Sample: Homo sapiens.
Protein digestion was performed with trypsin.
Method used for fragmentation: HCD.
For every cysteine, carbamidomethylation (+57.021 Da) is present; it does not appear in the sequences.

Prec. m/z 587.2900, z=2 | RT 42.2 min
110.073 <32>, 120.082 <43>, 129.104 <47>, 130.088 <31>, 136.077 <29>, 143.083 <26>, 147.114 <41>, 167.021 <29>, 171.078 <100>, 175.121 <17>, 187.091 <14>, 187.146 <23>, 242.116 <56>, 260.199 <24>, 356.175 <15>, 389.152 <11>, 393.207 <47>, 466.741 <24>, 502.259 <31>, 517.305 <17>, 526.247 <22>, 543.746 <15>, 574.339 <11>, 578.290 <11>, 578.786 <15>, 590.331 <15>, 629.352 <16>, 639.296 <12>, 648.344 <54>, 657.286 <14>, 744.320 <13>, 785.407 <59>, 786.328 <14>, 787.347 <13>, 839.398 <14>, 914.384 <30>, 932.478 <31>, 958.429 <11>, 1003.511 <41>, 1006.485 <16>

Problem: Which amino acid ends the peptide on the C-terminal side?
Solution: Lysine, written K.

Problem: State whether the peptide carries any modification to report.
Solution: Yes, it is modified: acetylation on the N-terminus.

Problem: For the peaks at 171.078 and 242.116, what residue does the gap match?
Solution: The gap is 71.038, which matches alanine (A), residue mass 71.037.

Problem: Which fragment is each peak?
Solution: y1 +K (147.114); y2 +L (260.199); y4 +EQ (517.305); y5 +M (648.344); y6 +H (785.407); y6^2 (393.207); y7 +F (932.478); y7^2 (466.741); y8 +A (1003.511); y8^2 (502.259); b1 +[Acetyl]-Q (171.078); b2 +A (242.116); b4 +FH (526.247); b5 +M (657.286); b6 +E (786.328); b7 +Q (914.384); y1-H2O (129.104); y1-NH3 (130.088); a1 (143.083); precursor-H2O^2 (578.290); precursor-NH3^2 (578.786); internal AFH (356.175); internal MEQ (389.152); immonium H (110.073); immonium F (120.082)

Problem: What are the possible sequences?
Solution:
* [Acetyl]-QAFHMEQLK 0.90

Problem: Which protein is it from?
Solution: SWI/SNF complex subunit SMARCC2 (SMARCC2, Q8TAQ2), residues 932 to 940.